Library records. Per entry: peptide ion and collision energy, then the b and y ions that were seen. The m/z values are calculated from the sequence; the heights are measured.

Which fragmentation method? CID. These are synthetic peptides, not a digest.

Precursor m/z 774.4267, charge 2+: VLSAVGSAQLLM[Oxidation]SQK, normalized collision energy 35
275.171 1 y2
300.192 2 b3
362.203 25 y3
371.229 7 b4
432.236 1 y7^2
470.297 18 b5
509.239 48 y4
511.271 1 y9^2
527.319 5 b6
539.782 2 y10^2
589.316 5 y11^2
614.351 6 b7
622.323 31 y5
624.834 6 y12^2
668.350 28 y13^2
685.388 12 b8
724.893 3 y14^2
735.407 24 y6
813.446 10 b9
863.466 36 y7
926.531 19 b10
934.503 28 y8
1021.535 38 y9
1039.615 26 b11
1078.556 100 y10
1177.625 17 y11
1186.650 28 b12
1248.662 3 y12
1273.682 2 b13
1335.694 6 y13
1401.741 12 b14

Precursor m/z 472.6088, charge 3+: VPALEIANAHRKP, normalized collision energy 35
197.128 6 b2
244.166 1 y2
268.166 2 b3
269.166 1 y4^2
304.685 1 y5^2
361.706 2 y6^2
381.250 2 b4
397.225 3 y7^2
400.267 1 y3
453.767 10 y8^2
508.780 1 b10^2
510.292 2 b5
518.288 15 y9^2
537.326 2 y4
574.830 18 y10^2
586.830 1 b11^2
608.363 1 y5
610.349 66 y11^2
623.376 1 b6
650.878 9 b12^2
658.875 100 y12^2
694.413 1 b7
722.406 1 y6
793.443 1 y7
808.456 1 b8
879.493 1 b9
906.527 1 y8
1016.552 1 b10
1035.569 1 y9
1172.653 1 b11

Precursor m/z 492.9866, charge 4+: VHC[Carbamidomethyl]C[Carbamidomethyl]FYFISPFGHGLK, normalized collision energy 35
147.113 1 y1
159.113 1 y3^2
171.104 1 y5^3
199.086 1 b3^2
220.127 1 y6^3
237.135 1 b2
252.478 1 y7^3
256.153 1 y5^2
260.197 1 y2
279.102 1 b4^2
281.489 1 y8^3
317.218 1 y3
319.184 5 y9^3
329.687 1 y6^2
352.636 19 b5^2
368.206 27 y10^3
378.214 16 y7^2
397.165 1 b3
421.730 46 y8^2
422.561 28 y11^3
434.167 47 b6^2
454.277 1 y4
471.584 4 y12^3
478.272 90 y9^2
507.702 19 b7^2
511.299 1 y5
551.576 100 b13^3
551.806 100 y10^2
557.196 4 b4
564.244 14 b8^2
570.583 1 b14^3
578.271 3 y14^3
607.760 3 b9^2
633.338 68 y11^2
656.286 1 b10^2
658.367 1 y6
704.264 19 b5
755.420 3 y7
758.331 1 b12^2
842.452 3 y8
855.371 1 b14^2
867.328 10 b6
911.913 1 b15^2
935.432 1 y15^2
955.536 1 y9
1014.396 3 b7
1102.604 1 y10
1127.480 1 b8

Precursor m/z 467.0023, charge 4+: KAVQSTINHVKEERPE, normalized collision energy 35
148.060 1 y1
150.108 1 b3^2
200.139 3 b2
201.111 1 y3^2
214.137 3 b4^2
245.113 2 y2
257.653 1 b5^2
263.136 1 y6^3
265.632 1 y4^2
299.208 15 b3
308.177 1 b6^2
327.182 1 b9^3
330.153 1 y5^2
341.845 4 y8^3
364.719 1 b7^2
379.860 7 y9^3
394.201 4 y6^2
401.214 2 y3
417.554 14 y10^3
421.740 1 b8^2
427.266 6 b4
443.735 6 y7^2
451.237 12 y11^3
480.248 8 y12^3
488.932 1 b13^3
490.270 3 b9^2
512.265 12 y8^2
514.298 4 b5
522.934 6 y13^3
530.257 4 y4
539.804 3 b10^2
540.965 1 b14^3
555.957 5 y14^3
569.286 94 y9^2
603.851 1 b11^2
615.346 10 b6
625.828 100 y10^2
659.299 6 y5
668.373 1 b12^2
676.352 38 y11^2
719.868 45 y12^2
728.430 2 b7
732.894 1 b13^2
783.897 6 y13^2
787.394 3 y6
842.473 1 b8
859.471 1 b15^2
886.463 1 y7
1023.522 1 y8
1078.600 1 b10
1137.565 1 y9

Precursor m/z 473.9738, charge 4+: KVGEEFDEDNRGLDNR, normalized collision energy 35
175.119 3 y1
202.598 1 y3^2
228.171 6 b2
244.137 1 y6^3
259.140 2 y4^2
272.142 5 b5^2
282.151 1 y7^3
285.192 1 b3
287.651 1 y5^2
289.162 9 y2
320.493 4 y8^3
345.676 23 b6^2
363.508 16 y9^3
365.701 2 y6^2
401.850 59 y10^3
403.190 53 b7^2
404.189 18 y3
414.235 8 b4
422.723 19 y7^2
440.534 5 b11^3
450.873 50 y11^3
459.541 11 b12^3
467.711 9 b8^2
480.236 26 y8^2
493.887 4 y12^3
497.235 6 b13^3
517.273 3 y4
525.225 10 b9^2
535.578 6 b14^3
543.277 45 b5
544.758 75 y9^2
555.908 19 y14^3
574.294 4 y5
582.246 5 b10^2
588.931 29 y15^3
602.271 100 y10^2
660.297 2 b11^2
675.805 20 y11^2
688.807 8 b12^2
690.346 19 b6
730.395 1 y6
740.327 1 y12^2
745.350 1 b13^2
805.373 7 b7
833.359 1 y14^2
844.438 1 y7
882.893 1 y15^2
934.415 1 b8
959.465 1 y8